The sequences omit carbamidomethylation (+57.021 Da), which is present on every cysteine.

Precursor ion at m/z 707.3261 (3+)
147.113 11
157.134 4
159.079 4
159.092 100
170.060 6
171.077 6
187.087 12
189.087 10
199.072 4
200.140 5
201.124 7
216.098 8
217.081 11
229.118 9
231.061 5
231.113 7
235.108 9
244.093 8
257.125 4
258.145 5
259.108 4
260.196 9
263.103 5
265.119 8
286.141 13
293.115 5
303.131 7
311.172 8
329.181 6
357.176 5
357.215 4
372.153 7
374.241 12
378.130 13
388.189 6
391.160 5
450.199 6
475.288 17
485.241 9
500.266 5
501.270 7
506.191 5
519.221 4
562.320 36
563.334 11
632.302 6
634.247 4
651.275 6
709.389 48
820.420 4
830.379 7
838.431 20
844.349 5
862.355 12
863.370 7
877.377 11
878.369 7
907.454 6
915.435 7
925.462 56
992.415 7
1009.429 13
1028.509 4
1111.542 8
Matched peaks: 147.11 is y1; 260.20 is y2; 374.24 is y3; 475.29 is y4; 562.32 is y5; 709.39 is y6; 838.43 is y7; 925.46 is y8; 1111.54 is y9; 229.12 is b2; 286.14 is b3; 357.18 is b4; 485.24 is b5; 632.30 is b6; 862.36 is b8; 1009.43 is b9; 357.22 is y3-NH3; 820.42 is y7-H2O; 907.45 is y8-H2O; 844.35 is b8-H2O; 201.12 is a2; 258.15 is a3; 329.18 is a4; 171.08 is ST-H2O internal; 189.09 is ST internal; 199.07 is SE-H2O internal; 216.10 is TN internal; 217.08 is SE internal; 231.06 is DD internal; 235.11 is FS internal; 244.09 is DGA internal; 257.13 is GAQ internal; 263.10 is FD internal; 303.13 is STN internal; 372.15 is DGAQ internal; 378.13 is FDD internal; 391.16 is QFD internal; 450.20 is FSTN internal; 506.19 is QFDD internal; 159.09 is immonium W
Possible sequences:
  LDGAQFDDFWSEFSTNIK, probability 99%
Modified residues: none | Chemical formula: C97H134N22O32 | Mass error: +1.4 ppm | Matched intensity: 77% | Stretches of unproven order: L1-D2

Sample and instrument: Digestion of the proteins employed trypsin. Fragmented by HCD.